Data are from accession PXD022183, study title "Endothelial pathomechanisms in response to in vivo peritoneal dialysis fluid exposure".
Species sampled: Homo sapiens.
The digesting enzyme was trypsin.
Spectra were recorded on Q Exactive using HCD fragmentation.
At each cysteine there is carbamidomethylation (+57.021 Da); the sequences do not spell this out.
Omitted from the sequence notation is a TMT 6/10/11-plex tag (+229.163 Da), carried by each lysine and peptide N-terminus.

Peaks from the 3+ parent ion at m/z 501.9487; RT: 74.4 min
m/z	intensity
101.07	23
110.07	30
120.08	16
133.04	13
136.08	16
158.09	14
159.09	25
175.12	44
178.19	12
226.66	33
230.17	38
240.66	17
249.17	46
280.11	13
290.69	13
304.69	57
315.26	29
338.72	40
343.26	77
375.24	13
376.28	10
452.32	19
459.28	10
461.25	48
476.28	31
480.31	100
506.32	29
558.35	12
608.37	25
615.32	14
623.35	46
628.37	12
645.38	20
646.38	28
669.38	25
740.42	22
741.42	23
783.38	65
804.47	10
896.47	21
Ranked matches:
- IHQLCFTSLR (99%)
Elemental formula: C64[13C]4H111N18[15N]O17S | Precursor mass error: +0.8 ppm | Cleavages seen: 8 of 9 | Protein: Microfibrillar-associated protein 5 (MFAP5, Q13361) | Protein's organism: Homo sapiens | Cleavage: one end was not made by the enzyme | Order taken from the database: S8-L9
Peak annotations: 175.12 = y1, 375.24 = y3, 476.28 = y4, 623.35 = y5, 783.38 = y6, 896.47 = y7, 343.26 = b1, 480.31 = b2, 240.66 = b2^2, 608.37 = b3, 304.69 = b3^2, 158.09 = y1-NH3, 315.26 = a1, 452.32 = a2, 101.07 = imm. Q, 110.07 = imm. H, 120.08 = imm. F, 133.04 = imm. C(cam), 230.17 = tag ion